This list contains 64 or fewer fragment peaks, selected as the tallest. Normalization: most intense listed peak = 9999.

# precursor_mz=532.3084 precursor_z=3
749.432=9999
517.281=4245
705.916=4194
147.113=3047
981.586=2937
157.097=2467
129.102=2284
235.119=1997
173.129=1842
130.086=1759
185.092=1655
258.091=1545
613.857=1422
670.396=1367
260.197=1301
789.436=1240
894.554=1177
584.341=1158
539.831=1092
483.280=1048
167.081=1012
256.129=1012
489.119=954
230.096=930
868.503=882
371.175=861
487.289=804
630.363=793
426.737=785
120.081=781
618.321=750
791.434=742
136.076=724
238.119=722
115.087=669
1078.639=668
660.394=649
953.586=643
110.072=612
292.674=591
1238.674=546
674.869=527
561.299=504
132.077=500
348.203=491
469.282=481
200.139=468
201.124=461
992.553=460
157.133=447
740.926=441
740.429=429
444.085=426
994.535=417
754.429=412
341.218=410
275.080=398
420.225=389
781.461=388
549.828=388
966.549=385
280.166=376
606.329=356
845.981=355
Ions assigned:
ion	m/z
y1	147.113
y2	260.197
y3	420.225
y4	517.281
y5	630.363
y9 2+	549.828
y10 2+	613.857
y11 2+	670.396
y12 2+	705.916
y13 2+	749.432
b2	185.092
b3	256.129
b8 2+	426.737
b9 2+	483.280
b10	1078.639
y1-H2O	129.102
y1-NH3	130.086
y13-H2O 2+	740.429
y13-NH3 2+	740.926
b2-H2O	167.081
b3-H2O	238.119
a2	157.097
PC(+57.02)-CO internal	230.096
PC(+57.02) internal	258.091
IPC(+57.02) internal	371.175
Best match: PSAIQQRAIIPC(+57.02)IK [uncertain, 50%]; else PSAIQQRAILPC(+57.02)IK [uncertain, 50%]
I/L variants: identical fragment masses.
Observed mass: 1593.903 Da

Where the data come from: The sample was sourced from Homo sapiens. Recorded for this sample: method: Q Exactive, LC-MS/MS. Digestion was done with trypsin. MS/MS fragmentation: HCD.